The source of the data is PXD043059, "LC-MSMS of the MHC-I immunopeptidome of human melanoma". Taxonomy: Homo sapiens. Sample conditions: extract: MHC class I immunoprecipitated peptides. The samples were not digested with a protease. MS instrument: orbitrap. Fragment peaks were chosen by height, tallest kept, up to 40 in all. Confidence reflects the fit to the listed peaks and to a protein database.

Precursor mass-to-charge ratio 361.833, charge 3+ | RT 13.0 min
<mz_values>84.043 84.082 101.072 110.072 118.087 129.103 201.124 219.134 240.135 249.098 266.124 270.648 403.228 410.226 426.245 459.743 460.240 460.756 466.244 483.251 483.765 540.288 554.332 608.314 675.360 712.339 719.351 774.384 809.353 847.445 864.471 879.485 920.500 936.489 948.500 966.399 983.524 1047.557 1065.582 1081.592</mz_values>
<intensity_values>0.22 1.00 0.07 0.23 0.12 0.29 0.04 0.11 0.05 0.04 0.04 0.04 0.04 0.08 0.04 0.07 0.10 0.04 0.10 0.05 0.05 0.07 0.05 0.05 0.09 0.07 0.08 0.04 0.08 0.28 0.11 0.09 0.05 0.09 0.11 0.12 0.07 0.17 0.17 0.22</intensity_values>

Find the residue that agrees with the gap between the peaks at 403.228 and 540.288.
Measured gap 137.060 versus residue mass 137.059: a match to histidine (H).

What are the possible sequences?
QENGDHREV
P(correct): 0.98

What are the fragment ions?
118.087 (y_1); 403.228 (y_3); 540.288 (y_4); 270.648 (y_4²⁺); 712.339 (y_6); 966.399 (b_8); 809.353 (y_7-NH3); 101.072 (a_1); 84.043 (imm. E-H2O); 110.072 (imm. H)

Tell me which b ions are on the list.
b8.